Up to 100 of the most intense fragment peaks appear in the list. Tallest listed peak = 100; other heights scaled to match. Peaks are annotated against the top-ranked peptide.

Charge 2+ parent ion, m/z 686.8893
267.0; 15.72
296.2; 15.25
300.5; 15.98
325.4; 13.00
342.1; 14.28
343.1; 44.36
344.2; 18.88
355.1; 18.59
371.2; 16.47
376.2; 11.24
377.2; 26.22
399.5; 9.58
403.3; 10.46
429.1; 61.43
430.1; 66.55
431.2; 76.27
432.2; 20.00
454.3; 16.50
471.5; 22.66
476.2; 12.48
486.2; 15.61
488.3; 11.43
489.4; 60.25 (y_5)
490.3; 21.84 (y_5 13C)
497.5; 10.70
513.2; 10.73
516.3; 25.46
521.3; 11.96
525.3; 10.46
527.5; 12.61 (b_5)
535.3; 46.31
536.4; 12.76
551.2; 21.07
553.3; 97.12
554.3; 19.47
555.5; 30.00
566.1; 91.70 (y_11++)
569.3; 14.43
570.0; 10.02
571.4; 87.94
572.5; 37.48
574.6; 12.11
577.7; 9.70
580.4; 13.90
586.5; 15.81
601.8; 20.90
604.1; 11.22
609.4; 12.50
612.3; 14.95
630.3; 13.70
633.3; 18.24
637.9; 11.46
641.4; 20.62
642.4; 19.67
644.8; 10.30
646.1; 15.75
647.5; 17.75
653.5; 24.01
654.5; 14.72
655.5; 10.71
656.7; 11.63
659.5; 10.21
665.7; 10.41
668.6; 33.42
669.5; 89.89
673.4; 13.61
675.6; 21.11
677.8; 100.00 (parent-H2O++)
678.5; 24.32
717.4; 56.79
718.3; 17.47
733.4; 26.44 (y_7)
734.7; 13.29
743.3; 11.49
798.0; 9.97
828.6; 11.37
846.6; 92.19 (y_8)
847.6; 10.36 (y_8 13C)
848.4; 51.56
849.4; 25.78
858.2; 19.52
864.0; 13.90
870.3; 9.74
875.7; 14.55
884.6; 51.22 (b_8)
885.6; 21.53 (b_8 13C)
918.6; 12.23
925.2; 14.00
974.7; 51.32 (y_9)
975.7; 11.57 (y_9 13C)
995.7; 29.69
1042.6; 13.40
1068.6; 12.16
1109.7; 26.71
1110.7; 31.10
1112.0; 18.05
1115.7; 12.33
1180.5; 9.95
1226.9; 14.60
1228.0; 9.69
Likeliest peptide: LEGVKIEDLGTAK
How sure: secure
Formula: C60H105N15O21; Calculated monoisotopic mass: 1371.7609 Da; Precursor error: +2.3 ppm; Matched intensity: 22%

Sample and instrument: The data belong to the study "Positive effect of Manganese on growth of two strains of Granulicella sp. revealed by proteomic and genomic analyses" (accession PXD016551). Organism: Granulicella sp. Sample details: strain: WH15; genome: CP042596; material: cells (cytosolic protein extract); time: day 4 of growth; medium: PSYL5 medium. Protease for the digest: trypsin. Setup: LTQ Orbitrap Velos, CID. Low-resolution MS/MS; allow 0.5 m/z on fragment masses.